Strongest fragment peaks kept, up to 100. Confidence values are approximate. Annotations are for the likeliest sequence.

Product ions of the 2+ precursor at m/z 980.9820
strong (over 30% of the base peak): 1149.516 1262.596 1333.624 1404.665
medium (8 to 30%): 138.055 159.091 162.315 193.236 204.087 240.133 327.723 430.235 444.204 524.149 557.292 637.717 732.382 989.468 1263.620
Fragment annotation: 1149.52 y10; 1404.67 y13; 1333.62 y12; 1262.60 y11; 557.29 b6; 989.47 y9; 240.13 b3-H2O; 444.20 b5; 732.38 y7
Best match: VSAADIAAIC(cam)QEAGMQAVR (90%)
PTMs: carbamidomethylation on C10 | Precursor error: -0.6 ppm | Explained intensity: 73% | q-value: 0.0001 | Taxon: Toxoplasma gondii | Measured neutral mass: 1959.949 Da | Order taken from the database: V1-D5, Q11-E12, A13-R19

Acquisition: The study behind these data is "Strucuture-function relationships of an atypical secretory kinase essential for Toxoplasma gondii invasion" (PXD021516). The sample comes from Toxoplasma gondii GT1. The protease used was trypsin. For these measurements the instrument was Q Exactive Plus.